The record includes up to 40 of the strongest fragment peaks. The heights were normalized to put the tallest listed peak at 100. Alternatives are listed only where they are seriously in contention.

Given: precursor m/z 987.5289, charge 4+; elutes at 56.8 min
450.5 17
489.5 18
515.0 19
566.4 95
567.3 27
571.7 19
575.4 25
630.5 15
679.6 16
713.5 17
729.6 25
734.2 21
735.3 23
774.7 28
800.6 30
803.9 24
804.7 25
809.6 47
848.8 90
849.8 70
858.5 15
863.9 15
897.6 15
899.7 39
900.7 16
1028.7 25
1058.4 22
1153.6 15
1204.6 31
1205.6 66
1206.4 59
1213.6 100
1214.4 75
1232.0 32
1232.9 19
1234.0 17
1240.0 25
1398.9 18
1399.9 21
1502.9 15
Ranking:
  (tmt)-DATNVGDEGGFAPNILENSEALELVK(tmt)EAIDK(tmt) at M+1 (50%)
Annotation: 1213.6 [b22-18(2+)]; 804.7 [y5]; 713.5 [b5-17]; 1502.9 [y9]

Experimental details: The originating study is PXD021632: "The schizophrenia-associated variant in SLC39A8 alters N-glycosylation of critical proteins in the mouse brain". Recorded for this sample: organism: Mus musculus; material: cerebral cortex; time: adult; extract: N-glycopeptides (HILIC and multi-lectin enrichment, PNGase F deglycosylated); fraction: 11. The digest was prepared with trypsin. Measured on Orbitrap Fusion Lumos (CID). Expect fragment mass errors of up to 0.5 m/z.